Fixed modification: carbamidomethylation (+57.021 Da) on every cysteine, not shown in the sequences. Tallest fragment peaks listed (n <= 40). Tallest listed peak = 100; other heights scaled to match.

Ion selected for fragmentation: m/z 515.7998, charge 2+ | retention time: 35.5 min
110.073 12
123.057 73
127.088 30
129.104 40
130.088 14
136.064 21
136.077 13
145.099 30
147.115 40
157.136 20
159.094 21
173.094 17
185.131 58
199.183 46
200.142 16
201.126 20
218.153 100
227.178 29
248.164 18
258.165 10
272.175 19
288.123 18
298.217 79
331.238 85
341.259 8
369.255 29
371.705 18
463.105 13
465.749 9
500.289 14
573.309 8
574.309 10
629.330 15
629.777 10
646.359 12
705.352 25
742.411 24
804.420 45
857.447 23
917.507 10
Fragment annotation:
mz,ion
218.153,y2+
199.183,a2+
804.420,y8+
147.115,y1+
129.104,y1-H2O+
227.178,b2+
705.352,y7+
201.126,y2-NH3+
200.142,y2-H2O+
130.088,y1-NH3+
917.507,y9+
Match: ILVADEATAK (0.65) or LIVSDQIDK (0.30)
Another sequence also explains some of the peaks.
Neutral mass: 1029.585 Da

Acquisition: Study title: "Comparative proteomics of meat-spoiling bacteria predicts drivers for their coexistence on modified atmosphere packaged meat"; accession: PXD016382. Conditions of this sample: material: bacterial cells; medium: meat simulation medium; time: exponential growth phase. The sample was digested using trypsin. Instrument: Q Exactive HF-X, HCD.